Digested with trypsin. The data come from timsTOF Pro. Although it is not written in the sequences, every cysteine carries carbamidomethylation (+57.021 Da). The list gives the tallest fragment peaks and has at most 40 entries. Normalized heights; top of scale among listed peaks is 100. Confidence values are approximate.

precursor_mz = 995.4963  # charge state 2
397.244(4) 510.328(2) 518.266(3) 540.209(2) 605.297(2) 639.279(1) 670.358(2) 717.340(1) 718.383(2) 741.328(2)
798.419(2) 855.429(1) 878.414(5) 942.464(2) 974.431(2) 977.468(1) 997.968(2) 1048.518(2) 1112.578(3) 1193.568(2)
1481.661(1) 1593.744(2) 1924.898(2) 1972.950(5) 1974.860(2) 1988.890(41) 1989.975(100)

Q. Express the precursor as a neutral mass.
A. The m/z less the proton mass (1.00728), all multiplied by 2, is 1988.978 Da.

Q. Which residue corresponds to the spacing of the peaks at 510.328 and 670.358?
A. The distance between the peaks is 160.030, which fits the residue mass of cysteine (C) with carbamidomethylation, 160.031.

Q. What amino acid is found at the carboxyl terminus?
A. The residue is arginine (R).

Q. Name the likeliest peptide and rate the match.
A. {"SPLVICQGSAVCISQSQR": "99%"}

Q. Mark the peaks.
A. 518.266 y_4, 605.297 y_5, 718.383 y_6, 878.414 y_7, 1048.518 y_9, 1593.744 y_14, 397.244 b_4, 510.328 b_5, 670.358 b_6, 798.419 b_7, 942.464 b_9, 1112.578 b_11, 1989.975 precursor